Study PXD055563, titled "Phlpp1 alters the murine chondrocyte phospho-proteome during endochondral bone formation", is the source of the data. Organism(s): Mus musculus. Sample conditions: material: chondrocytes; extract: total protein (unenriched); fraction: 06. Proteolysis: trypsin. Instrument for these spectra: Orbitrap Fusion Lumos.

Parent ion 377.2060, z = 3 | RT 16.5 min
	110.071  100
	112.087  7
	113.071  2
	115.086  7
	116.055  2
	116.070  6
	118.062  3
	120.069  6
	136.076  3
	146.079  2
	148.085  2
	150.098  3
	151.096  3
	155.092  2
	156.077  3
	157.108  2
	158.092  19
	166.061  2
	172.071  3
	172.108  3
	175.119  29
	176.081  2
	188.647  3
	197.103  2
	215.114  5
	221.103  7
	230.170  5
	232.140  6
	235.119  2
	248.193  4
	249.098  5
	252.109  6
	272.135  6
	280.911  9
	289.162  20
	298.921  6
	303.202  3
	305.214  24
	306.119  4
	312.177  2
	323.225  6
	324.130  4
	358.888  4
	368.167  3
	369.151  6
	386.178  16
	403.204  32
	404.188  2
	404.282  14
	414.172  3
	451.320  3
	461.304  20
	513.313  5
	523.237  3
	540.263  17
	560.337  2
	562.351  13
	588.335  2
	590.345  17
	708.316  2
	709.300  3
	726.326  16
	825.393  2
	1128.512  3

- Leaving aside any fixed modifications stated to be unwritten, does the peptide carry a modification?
  Yes, it carries a TMTpro tag on the N-terminus.

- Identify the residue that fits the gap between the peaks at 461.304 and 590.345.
  The gap amounts to 129.041; the matching residue is glutamate (E) at residue mass 129.043.

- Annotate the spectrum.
  * 175.12 = y(1) +R
* 232.14 = y(2) +G
* 289.16 = y(3) +G
* 403.20 = y(4) +N
* 540.26 = y(5) +H
* 726.33 = y(7) +GE
* 404.28 = b(1) +(+304.21)-V
* 461.30 = b(2) +G
* 590.35 = b(3) +E
* 157.11 = y(1)-H2O
* 158.09 = y(1)-NH3
* 215.11 = y(2)-NH3
* 272.14 = y(3)-NH3
* 386.18 = y(4)-NH3
* 523.24 = y(5)-NH3
* 708.32 = y(7)-H2O
* 709.30 = y(7)-NH3
* 562.35 = a(3)
* 172.07 = internal NG
* 252.11 = internal HN
* 306.12 = internal GEH-H2O
* 324.13 = internal GEH
* 110.07 = immonium H
* 112.09 = immonium R-NH3
* 305.21 = whole tag

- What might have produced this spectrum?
  (+304.21)-VGEHNGGR
Assignment confidence: near certain, 99%

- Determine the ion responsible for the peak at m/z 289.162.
  m/z 289.162 is y(3): the last 3 residues (GGR), charge 1+.

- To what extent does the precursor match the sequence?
  Computed m/z 377.2060, giving +0.1 ppm error.

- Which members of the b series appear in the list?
  b1, b2 and b3.

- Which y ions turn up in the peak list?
  y1, y2, y3, y4, y5 and y7.